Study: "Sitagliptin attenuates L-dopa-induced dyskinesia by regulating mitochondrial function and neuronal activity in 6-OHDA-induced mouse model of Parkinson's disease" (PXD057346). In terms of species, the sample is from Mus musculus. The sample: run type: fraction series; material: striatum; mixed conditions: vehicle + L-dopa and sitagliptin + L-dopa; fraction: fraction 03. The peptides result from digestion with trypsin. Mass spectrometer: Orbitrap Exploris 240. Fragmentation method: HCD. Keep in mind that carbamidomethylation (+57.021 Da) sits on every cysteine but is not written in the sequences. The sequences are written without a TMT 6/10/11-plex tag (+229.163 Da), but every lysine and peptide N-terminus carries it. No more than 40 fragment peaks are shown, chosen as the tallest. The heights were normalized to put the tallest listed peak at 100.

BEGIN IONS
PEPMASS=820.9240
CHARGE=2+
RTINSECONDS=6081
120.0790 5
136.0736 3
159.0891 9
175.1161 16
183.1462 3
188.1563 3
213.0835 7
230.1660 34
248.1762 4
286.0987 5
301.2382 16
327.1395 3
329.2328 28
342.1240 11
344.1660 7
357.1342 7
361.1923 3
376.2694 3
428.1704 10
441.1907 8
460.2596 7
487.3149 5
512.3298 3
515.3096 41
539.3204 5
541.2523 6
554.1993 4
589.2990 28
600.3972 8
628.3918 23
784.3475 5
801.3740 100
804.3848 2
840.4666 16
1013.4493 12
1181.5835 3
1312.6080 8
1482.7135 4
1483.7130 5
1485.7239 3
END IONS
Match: VWIPDPDEVWR (99%)
Formula: C75[13C]4H114N17[15N]O20
Monoisotopic mass: 1639.8561 Da
Mass error: -13.8 ppm
Share of listed intensity explained: 84%
Bond coverage: 8 of 10
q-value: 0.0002
Source protein: Unconventional myosin-Vb (Myo5b, P21271)
Protein's organism: Mus musculus
Peaks accounted for:
801.3740 → y6
515.3096 → b2
230.1660 → tag ion
589.2990 → y4
329.2328 → b1
628.3918 → b3
840.4666 → b5
301.2382 → a1
175.1161 → y1
1013.4493 → y8
342.1240 → int. PDE
159.0891 → W immonium
600.3972 → a3
1312.6080 → y10
441.1907 → int. PDEV
344.1660 → y2-NH3
460.2596 → y3
213.0835 → int. PD
487.3149 → a2
784.3475 → y6-NH3
554.1993 → int. PDPDE
361.1923 → y2
1181.5835 → b8